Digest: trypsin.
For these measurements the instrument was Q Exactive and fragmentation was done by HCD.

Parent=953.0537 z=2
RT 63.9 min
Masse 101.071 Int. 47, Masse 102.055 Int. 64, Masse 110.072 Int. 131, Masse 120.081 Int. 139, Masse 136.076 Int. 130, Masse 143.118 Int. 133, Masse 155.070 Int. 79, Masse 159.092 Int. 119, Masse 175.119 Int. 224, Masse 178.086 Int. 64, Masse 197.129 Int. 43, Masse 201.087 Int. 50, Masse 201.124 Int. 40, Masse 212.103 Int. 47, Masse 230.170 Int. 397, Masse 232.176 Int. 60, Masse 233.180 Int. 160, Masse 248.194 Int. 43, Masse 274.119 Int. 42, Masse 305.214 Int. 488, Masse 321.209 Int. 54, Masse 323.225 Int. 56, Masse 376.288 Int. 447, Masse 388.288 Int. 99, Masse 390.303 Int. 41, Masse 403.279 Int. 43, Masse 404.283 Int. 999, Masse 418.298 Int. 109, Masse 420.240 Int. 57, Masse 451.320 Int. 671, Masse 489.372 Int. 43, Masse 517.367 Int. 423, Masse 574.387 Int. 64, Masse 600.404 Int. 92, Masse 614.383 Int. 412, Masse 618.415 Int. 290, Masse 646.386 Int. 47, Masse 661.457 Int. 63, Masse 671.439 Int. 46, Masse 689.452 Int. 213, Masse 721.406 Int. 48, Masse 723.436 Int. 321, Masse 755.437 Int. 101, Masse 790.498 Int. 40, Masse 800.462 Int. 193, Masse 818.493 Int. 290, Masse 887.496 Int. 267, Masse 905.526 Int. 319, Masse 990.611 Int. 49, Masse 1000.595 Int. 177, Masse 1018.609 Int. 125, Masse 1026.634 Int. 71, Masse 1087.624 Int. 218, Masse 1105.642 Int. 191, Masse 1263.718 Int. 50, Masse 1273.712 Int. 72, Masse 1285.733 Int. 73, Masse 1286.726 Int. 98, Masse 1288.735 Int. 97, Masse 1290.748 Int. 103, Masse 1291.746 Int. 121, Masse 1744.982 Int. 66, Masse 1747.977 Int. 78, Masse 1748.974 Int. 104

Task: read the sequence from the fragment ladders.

Neutral precursor mass: 1904.093 Da, from m/z 953.0537 at charge 2+.

y series read C-terminus first; origin at water plus a proton (19.018):
y1 451.320: +432.302 = K(+304.21)
y2 614.383: +163.063 = Y
y3 800.462: +186.079 = W
y4 887.496: +87.034 = S
Gap between the last y ion and the whole peptide (MH+): 1017.60 = an unresolved gap

b ladder (N-terminus first), start = proton (1.007):
b1 404.283: +403.276 = V with the terminal +304.21
b2 517.367: +113.084 = L/I
b3 618.415: +101.048 = T
b4 689.452: +71.037 = A
b5 818.493: +129.041 = E
b6 905.526: +87.033 = S
b7 1018.609: +113.083 = L/I
b8 1105.642: +87.033 = S
Subtracting water and the last b ion from MH+: 781.45 = an unresolved gap

Result: [+304.2071]-VLTAESLSWYK[+304.2071], 1904.090 Da (calculated). Caveat: nothing in these steps tells L from I.

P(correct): 99%
Annotated peaks: 102.06 immonium E; 136.08 immonium Y; 159.09 immonium W; 201.09 internal AE; 201.12 internal SL; 274.12 internal SW; 305.21 intact tag; 376.29 a1; 404.28 b1; 451.32 y1; 489.37 a2; 517.37 b2; 600.40 b3-H2O; 614.38 y2; 618.42 b3; 661.46 a4; 671.44 b4-H2O; 689.45 b4; 790.50 a5; 800.46 y3; 818.49 b5; 887.50 y4; 905.53 b6; 990.61 a7; 1018.61 b7; 1105.64 b8; 1273.71 b9-H2O